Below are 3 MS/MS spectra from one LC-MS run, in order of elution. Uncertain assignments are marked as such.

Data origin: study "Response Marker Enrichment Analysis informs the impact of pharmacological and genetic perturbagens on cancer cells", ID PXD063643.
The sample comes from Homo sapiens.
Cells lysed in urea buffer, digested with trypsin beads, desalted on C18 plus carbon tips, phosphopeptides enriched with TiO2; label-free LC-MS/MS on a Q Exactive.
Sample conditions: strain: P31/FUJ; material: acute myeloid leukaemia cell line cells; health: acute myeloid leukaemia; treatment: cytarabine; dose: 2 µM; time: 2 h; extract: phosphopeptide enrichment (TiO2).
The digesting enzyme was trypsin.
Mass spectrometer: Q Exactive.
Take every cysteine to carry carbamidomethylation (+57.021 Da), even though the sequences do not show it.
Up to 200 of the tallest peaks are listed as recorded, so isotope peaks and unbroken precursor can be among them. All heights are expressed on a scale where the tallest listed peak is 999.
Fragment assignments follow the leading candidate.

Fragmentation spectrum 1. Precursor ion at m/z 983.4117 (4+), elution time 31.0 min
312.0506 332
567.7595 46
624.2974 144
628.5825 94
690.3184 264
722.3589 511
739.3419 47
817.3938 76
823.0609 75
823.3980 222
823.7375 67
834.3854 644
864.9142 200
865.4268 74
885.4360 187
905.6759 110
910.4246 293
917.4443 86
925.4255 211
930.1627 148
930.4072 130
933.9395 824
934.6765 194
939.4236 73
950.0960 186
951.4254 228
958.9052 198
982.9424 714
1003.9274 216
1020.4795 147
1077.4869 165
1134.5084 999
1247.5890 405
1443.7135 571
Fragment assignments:
  690.3184 y6
  1020.4795 y9 +SDK
  1077.4869 y10 +G
  1134.5084 y11 +G
  567.7595 y11(2+)
  1247.5890 y12 +I
  624.2974 y12(2+)
  1443.7135 y14 +PV
  722.3589 y14(2+)
  864.9142 y17(2+) +PST
  739.3419 y23(3+)
  823.0609 y26(3+) +PGP
  958.9052 precursor-H3PO4(4+)
Hits:
1) KTS[Phospho]IKS[Phospho]HMS[Phospho]GS[Phospho]PGPGGSNTAPSTPVIGGSDKPGMEEK, very low
2) KT[Phospho]SIKS[Phospho]HMS[Phospho]GS[Phospho]PGPGGSNTAPSTPVIGGSDKPGMEEK, very low
3) KT[Phospho]S[Phospho]IKSHMS[Phospho]GS[Phospho]PGPGGSNTAPSTPVIGGSDKPGMEEK, very low
4) KT[Phospho]S[Phospho]IKS[Phospho]HMSGS[Phospho]PGPGGSNTAPSTPVIGGSDKPGMEEK, very low
The peaks do not settle the modification site.

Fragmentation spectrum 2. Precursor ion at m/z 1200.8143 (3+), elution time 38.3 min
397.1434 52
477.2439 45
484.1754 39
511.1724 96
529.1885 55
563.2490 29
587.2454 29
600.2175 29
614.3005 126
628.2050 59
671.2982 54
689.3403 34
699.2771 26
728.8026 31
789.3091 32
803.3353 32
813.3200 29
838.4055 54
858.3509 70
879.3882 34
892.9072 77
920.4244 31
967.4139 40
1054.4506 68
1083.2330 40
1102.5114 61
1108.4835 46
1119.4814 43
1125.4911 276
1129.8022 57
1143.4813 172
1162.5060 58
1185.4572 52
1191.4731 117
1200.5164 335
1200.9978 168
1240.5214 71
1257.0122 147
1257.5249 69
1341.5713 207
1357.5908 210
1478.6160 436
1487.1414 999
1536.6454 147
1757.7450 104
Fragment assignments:
  477.2439 y4
  614.3005 y5 +H
  838.4055 y7 +SH
  1054.4506 y9 +SE
  1125.4911 y10 +A
  563.2490 y10(2+)
  1240.5214 y11 +D
  1341.5713 y12 +T
  671.2982 y12(2+)
  728.8026 y13(2+) +D
  529.1885 b5
  789.3091 b7 +PY
  1102.5114 b10 +SLL
  1108.4835 y10-NH3
  1257.0122 y23-H3PO4(2+)
  1478.6160 y26-H2O(2+)
  1487.1414 y27-H3PO4(2+)
  511.1724 b5-H2O
  1257.5249 y23-H3PO4(2+)+i
Hits:
1) DPDSNPYSLLDNTES[Phospho]DQTADTDASESHHSTNR at M+1, low
2) DPDSNPYSLLDNTESDQT[Phospho]ADTDASESHHSTNR at M+1, very low
3) DPDSNPYSLLDNT[Phospho]ESDQTADTDASESHHSTNR at M+1, very low
The peaks do not settle the modification site.

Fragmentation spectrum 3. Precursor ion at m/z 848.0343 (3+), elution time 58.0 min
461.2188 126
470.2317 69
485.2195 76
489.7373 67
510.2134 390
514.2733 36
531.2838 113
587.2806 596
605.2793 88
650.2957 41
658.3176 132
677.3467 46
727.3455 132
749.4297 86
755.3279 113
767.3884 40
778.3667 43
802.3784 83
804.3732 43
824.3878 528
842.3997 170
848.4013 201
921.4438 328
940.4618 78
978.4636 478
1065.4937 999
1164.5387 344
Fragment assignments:
  587.2806 y5
  658.3176 y6 +A
  510.2134 y9(2+) +PPS[Phospho]
  650.2957 b6
  921.4438 b9 +GLT
  727.3455 y7-H3PO4
  824.3878 y8-H3PO4
  461.2188 y9-H3PO4(2+)
  978.4636 y10-H3PO4
  489.7373 y10-H3PO4(2+)
  1065.4937 y11-H3PO4
  485.2195 b5-H2O
  802.3784 b8-H2O
Hits:
1) NVMSAFGLTDDQVSGPPS[Phospho]APAEDR at M+1, fairly high
Modified residues: phosphorylation on S18
Calculated monoisotopic mass: 2540.0890 Da
Explained intensity: 73%